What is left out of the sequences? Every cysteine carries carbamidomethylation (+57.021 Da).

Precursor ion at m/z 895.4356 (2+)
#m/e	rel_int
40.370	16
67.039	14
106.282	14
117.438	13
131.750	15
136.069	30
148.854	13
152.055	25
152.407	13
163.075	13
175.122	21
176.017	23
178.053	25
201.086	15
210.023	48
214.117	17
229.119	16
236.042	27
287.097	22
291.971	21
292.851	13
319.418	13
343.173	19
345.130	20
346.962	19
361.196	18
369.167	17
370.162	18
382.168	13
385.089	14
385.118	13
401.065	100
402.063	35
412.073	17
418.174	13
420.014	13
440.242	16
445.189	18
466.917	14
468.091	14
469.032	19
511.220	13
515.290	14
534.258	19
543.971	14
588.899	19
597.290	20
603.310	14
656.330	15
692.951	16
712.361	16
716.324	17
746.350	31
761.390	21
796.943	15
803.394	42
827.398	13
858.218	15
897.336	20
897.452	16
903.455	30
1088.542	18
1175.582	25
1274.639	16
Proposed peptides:
1) ESVEAVSGQAAGAVNSSAR: high, 90%
Molecular formula: C71H120N24O30 | Mass error: -2.0 ppm | Backbone bonds with an ion: 8 of 18 | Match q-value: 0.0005 | Source protein: Uncharacterized protein (CHLRE_06g263250v5, A0A2K3DMT2) | Observed mass: 1788.857 Da
Fragment annotation:
- 175.12: y1
- 445.19: b4
- 534.26: y5
- 597.29: b6-H2O
- 761.39: y8
- 903.46: y10
- 1088.54: y12
- 1175.58: y13
- 1274.64: y14

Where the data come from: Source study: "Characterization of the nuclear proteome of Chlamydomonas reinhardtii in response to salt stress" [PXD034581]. Sample source (organism): Chlamydomonas reinhardtii. Nuclei isolated and nuclear proteins extracted (CelLytic PN kit); DTT reduction, iodoacetamide alkylation, trypsin digestion, C18 STAGE-tip desalting; nanoLC (Acquity, BEH130 C18, 85 min gradient) with CaptiveSpray on a Q-TOF maXis 3G, LC-MS/MS. The peptides come from proteins digested with trypsin. The spectra were recorded on maXis.